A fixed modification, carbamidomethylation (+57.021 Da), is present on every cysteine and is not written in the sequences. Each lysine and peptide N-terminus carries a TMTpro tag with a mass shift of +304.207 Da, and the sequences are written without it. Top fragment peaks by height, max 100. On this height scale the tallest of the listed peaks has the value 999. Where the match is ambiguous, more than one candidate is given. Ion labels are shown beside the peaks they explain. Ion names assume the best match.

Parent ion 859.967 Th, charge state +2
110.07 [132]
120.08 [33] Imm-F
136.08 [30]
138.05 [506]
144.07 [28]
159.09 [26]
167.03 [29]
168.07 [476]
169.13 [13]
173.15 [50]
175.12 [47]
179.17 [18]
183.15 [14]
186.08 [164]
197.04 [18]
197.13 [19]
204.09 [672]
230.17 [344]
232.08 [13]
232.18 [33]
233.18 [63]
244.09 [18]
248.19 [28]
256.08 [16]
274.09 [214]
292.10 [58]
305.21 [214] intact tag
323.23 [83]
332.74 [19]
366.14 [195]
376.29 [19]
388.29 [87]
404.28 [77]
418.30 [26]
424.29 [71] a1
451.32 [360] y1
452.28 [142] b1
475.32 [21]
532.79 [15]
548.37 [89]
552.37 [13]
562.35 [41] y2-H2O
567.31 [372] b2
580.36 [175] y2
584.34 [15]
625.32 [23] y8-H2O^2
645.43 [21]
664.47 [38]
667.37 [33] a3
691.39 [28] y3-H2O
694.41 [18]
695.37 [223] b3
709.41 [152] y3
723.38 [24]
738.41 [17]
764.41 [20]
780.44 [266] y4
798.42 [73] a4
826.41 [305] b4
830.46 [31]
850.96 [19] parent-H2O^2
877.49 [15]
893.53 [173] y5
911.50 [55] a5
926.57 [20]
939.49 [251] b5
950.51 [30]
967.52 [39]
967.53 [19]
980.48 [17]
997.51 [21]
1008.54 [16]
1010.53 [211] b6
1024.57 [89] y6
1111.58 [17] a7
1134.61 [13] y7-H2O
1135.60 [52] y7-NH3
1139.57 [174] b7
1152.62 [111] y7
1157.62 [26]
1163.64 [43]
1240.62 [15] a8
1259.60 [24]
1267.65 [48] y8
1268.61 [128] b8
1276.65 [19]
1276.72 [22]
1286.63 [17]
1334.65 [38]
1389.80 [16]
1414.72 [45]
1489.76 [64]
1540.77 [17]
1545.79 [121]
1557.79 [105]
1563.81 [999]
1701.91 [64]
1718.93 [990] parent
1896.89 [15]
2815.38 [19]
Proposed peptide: FDQMLAEEK
Certainty: near certain, 99%
Chemical formula: C64[13C]14H125N13[15N]4O23S | Calculated mass: 1717.9206 Da | Bond coverage: 8 of 8 | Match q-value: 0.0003 | Observed mass: 1717.919 Da | Order not shown by the fragments: none

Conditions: The origin of the sample is Python bivittatus. Sample conditions: material: heart ventricle tissue; mixed: pooled feeding timepoints (TMT multiplex). Protein cleavage by trypsin. For these measurements the instrument was Q Exactive HF-X. Note that fragments of known charge are reported as if singly charged.